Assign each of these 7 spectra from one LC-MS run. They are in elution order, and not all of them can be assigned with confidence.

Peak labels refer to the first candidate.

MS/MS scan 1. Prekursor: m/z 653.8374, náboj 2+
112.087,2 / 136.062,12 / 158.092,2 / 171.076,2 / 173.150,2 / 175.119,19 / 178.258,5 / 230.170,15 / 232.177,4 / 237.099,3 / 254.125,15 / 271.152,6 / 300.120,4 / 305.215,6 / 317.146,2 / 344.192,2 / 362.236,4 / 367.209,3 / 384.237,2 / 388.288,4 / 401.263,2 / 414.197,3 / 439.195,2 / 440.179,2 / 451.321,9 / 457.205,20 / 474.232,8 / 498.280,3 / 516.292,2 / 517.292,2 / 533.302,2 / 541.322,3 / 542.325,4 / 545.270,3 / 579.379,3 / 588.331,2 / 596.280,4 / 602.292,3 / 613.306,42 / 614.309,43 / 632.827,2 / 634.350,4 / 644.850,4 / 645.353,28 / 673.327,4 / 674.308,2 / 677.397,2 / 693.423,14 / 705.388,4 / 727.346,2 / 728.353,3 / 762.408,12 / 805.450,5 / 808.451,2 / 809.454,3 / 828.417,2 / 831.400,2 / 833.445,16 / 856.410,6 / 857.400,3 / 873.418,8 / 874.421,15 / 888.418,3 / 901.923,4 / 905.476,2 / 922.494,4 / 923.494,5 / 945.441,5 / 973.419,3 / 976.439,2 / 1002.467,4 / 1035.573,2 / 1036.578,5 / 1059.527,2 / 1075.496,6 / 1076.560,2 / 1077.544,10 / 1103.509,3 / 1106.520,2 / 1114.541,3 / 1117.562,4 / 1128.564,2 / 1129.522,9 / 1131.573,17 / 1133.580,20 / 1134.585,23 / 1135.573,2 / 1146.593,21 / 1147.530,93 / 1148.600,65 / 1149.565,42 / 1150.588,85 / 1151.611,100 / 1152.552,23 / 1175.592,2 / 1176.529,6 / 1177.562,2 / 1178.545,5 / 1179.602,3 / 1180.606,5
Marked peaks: R-NH3 immonium (112.087) | y1-NH3 (158.092) | y1 (175.119) | intact tag (305.215) | b1 (362.236) | y4-NH3 (457.205) | y4 (474.232) | b4 (533.302) | y5 (545.270) | y6 (602.292) | b5 (634.350) | y7 (673.327) | b6 (705.388) | b7 (762.408) | a8 (805.450) | y9 (831.400) | b8 (833.445) | y10 (888.418) | y11 (945.441) | b11-H2O (1114.541)
Proposed sequence: [TMTpro]-GGGGTAGAP[Oxidation]GER (prob. 0.40)

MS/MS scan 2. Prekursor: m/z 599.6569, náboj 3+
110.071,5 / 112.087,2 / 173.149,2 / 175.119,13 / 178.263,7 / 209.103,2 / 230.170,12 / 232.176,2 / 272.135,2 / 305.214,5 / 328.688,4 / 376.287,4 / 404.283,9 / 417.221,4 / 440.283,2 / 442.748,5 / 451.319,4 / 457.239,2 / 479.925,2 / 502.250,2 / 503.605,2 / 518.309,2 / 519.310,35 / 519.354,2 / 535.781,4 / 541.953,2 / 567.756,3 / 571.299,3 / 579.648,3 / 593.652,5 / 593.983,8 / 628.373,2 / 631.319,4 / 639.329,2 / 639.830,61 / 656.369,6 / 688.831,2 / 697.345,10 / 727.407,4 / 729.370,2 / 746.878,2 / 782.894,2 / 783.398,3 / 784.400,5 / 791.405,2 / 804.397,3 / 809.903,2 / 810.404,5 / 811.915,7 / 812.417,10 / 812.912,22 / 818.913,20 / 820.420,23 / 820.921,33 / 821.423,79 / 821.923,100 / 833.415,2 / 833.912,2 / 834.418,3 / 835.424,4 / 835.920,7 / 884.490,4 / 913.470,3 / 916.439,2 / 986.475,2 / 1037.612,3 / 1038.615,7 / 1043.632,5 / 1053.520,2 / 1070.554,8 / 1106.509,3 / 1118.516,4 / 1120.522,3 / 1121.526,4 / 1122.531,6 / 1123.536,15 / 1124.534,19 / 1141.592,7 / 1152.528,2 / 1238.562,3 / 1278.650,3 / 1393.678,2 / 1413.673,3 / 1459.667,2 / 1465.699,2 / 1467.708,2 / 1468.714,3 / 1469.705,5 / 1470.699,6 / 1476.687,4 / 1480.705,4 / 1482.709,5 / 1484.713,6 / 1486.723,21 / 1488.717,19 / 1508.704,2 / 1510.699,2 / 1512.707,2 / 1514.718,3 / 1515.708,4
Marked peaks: -
Proposed sequence: none found

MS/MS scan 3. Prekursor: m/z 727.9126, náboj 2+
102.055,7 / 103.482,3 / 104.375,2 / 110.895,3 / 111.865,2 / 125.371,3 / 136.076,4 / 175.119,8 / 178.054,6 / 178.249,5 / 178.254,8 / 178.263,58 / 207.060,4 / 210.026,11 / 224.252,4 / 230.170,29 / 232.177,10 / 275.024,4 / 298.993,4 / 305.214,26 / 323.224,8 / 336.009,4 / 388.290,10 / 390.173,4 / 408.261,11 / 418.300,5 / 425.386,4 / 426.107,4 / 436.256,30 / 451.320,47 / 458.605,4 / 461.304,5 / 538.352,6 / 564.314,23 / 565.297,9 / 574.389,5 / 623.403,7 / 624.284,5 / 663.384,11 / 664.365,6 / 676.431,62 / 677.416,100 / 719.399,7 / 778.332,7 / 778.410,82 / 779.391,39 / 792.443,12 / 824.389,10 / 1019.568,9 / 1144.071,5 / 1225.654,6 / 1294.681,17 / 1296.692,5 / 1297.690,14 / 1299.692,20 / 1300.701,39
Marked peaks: intact tag (305.214) | a1 (408.261) | b1 (436.256) | y1 (451.320) | b2 (564.314) | b3 (663.384) | y3 (677.416) | p-NH3++ (719.399) | b4 (778.410) | y4 (792.443) | y6 (1019.568)
Proposed sequence: [TMTpro]-MQVDPQ[Deamidated]K[TMTpro] (prob. 0.95)
Mods: a TMTpro tag on the N-terminus, deamidation on Q6 and a TMTpro tag on K7; Molecular formula: C51[13C]14H109N11[15N]4O19S; Backbone bonds with an ion: 5 of 6; Order not fixed by the main ion series: P5-Q6

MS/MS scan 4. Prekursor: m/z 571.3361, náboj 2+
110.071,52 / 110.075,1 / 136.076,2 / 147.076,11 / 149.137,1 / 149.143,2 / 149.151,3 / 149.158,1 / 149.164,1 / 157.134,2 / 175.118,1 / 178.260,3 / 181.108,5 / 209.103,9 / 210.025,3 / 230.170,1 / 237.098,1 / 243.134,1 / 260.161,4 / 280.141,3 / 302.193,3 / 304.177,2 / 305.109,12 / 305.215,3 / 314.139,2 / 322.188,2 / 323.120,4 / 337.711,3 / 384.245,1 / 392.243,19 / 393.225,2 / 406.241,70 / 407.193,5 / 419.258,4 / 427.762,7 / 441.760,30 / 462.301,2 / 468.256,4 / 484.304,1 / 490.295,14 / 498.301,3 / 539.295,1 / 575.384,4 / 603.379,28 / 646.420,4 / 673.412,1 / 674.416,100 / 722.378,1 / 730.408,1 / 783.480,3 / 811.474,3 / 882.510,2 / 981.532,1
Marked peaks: H immonium (110.071) | y1 (147.076) | int. AH-CO (181.108) | int. AH (209.103) | y2-NH3 (243.134) | y2 (260.161) | int. AHA (280.141) | intact tag (305.215) | int. LAH (322.188) | int. ALAH (393.225) | b5++ (406.241) | b1 (419.258) | b6++ (441.760) | a2 (462.301) | y4 (468.256) | b2 (490.295) | b7++ (498.301) | y5 (539.295) | a3 (575.384) | b3 (603.379) | a4 (646.420) | b4 (674.416) | a5 (783.480) | b5 (811.474) | b6 (882.510)
Proposed sequence: [TMTpro]-NALAHALQ (prob. 0.99)
Mods: a TMTpro tag on the N-terminus; Molecular formula: C44[13C]7H85N13[15N]2O14; Backbone bonds with an ion: 7 of 7; Cleavage: one end was not made by the enzyme; Order not fixed by the main ion series: none

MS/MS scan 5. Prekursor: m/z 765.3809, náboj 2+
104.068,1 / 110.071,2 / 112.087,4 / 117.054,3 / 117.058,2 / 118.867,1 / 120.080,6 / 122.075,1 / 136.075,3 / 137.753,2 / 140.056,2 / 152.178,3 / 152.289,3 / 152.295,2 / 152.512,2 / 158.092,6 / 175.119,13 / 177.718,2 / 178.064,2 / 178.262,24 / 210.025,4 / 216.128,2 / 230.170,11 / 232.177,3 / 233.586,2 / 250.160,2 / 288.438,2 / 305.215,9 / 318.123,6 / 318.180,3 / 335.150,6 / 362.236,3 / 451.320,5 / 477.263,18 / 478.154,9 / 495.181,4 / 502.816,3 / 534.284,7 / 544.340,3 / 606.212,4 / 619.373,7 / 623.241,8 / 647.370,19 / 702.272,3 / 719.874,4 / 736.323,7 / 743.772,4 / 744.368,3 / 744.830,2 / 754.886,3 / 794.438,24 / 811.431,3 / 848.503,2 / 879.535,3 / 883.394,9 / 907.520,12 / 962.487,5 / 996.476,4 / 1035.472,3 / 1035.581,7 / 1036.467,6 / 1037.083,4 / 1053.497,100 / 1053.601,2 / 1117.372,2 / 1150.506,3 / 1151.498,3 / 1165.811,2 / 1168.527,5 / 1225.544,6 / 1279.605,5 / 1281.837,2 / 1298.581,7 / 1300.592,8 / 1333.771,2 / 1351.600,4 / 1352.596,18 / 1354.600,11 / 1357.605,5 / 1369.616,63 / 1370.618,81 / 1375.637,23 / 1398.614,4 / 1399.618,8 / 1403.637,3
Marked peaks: R-NH3 immonium (112.087) | F immonium (120.080) | y1-NH3 (158.092) | y1 (175.119) | intact tag (305.215) | y2-NH3 (318.123) | int. GLF (318.180) | y2 (335.150) | b1 (362.236) | b2 (477.263) | y3-NH3 (478.154) | y3 (495.181) | b3 (534.284) | y4-NH3 (606.212) | a4 (619.373) | y4 (623.241) | b4 (647.370) | y5 (736.323) | b5 (794.438) | y6 (883.394) | b6 (907.520) | y7 (996.476) | b7 (1035.581) | y8-NH3 (1036.467) | y8 (1053.497) | y9-H2O (1150.506) | y9-NH3 (1151.498) | y9 (1168.527)
Proposed sequence: [TMTpro]-GDGLFLQC[Carbamidomethyl]C[Carbamidomethyl]R (prob. 0.99)
Mods: a TMTpro tag on the N-terminus, carbamidomethylation on C8 and carbamidomethylation on C9; Molecular formula: C58[13C]7H105N17[15N]2O19S2; Backbone bonds with an ion: 9 of 9; Cleavage: one end was not made by the enzyme; Order not fixed by the main ion series: none

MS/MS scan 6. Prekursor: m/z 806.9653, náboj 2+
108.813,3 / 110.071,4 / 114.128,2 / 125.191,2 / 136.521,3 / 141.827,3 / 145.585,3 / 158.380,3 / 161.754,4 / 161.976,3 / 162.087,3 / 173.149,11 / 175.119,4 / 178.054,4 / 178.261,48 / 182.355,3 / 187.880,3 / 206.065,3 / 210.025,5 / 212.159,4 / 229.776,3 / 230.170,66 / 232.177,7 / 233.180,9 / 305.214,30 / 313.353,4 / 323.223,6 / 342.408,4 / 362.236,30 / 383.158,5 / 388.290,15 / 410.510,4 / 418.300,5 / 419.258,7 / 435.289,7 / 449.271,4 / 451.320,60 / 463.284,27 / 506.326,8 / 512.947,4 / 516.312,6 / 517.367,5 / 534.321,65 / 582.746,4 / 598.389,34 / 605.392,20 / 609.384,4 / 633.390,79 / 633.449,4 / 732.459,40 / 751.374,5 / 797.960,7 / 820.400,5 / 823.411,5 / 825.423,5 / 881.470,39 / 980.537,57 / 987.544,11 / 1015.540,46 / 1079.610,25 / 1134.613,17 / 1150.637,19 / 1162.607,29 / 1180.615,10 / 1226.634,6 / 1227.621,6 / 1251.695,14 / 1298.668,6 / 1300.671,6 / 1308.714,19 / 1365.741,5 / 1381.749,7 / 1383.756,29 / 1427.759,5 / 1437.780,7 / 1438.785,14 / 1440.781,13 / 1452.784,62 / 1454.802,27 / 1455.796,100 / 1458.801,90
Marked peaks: intact tag (305.214) | b1 (362.236) | int. VN[Ammonia-loss]GE (383.158) | a2 (435.289) | y1 (451.320) | b2 (463.284) | a3 (506.326) | b3-H2O (516.312) | b3 (534.321) | y2 (598.389) | a4 (605.392) | b4 (633.390) | b5 (732.459) | p-H2O++ (797.960) | y5 (881.470) | y6 (980.537) | a8 (987.544) | b8 (1015.540) | y7 (1079.610) | a9 (1134.613) | y8 (1150.637) | b9 (1162.607) | y9 (1251.695)
Proposed sequence: [TMTpro]-GTAVVN[Ammonia-loss]GEFK[TMTpro] (prob. 0.70)

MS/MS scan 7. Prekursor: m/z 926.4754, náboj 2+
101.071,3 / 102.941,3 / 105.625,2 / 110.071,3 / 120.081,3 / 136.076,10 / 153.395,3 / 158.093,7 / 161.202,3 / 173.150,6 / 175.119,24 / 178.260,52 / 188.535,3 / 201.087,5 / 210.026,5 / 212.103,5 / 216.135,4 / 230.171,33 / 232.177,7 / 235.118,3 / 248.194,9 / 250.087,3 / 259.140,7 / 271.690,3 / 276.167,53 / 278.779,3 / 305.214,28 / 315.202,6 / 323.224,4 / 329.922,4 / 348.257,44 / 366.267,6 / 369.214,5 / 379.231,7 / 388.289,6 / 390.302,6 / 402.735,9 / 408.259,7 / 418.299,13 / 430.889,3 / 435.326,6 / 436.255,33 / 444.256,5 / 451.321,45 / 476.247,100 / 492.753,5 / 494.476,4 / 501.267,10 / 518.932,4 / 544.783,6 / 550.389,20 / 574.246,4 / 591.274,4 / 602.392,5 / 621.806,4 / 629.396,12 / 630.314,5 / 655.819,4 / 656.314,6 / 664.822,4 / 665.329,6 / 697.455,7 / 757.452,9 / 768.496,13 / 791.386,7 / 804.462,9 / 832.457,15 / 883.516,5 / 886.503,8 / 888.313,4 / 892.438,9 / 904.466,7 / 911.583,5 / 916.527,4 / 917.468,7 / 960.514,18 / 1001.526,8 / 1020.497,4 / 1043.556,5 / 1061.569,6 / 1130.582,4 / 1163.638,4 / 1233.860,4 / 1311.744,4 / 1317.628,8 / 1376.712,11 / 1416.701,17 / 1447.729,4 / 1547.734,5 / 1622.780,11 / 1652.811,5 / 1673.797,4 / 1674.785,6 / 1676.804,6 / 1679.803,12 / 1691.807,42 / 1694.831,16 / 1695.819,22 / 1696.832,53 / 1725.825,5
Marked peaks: Q immonium (101.071) | y1-NH3 (158.093) | y1 (175.119) | y2-NH3 (259.140) | y2 (276.167) | intact tag (305.214) | a1 (408.259) | b1 (436.255) | y4 (476.247) | y5-NH3 (574.246) | y5 (591.274) | y7 (791.386) | a5 (804.462) | b5 (832.457) | y8 (892.438) | p-H2O++ (917.468) | b6 (960.514) | y9 (1020.497) | b7-H2O (1043.556) | b7 (1061.569) | b8-H2O (1130.582) | y12 (1317.628) | b10 (1376.712) | y13 (1416.701)
Proposed sequence: [TMTpro]-MVD[Dehydrated]SLQTSLDAETR (prob. 0.60); alternatively [TMTpro]-MVDS[Dehydrated]LQTSLDAETR (prob. 0.25)
The fragments leave the site open.

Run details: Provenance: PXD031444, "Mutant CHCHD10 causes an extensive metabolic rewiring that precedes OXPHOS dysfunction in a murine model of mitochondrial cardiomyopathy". Derived from Mus musculus. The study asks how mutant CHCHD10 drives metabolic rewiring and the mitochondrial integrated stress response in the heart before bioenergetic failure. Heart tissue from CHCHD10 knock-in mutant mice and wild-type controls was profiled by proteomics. Conditions of this sample: material: heart. The protease used was trypsin. Spectra were recorded on Orbitrap Fusion Lumos using HCD fragmentation.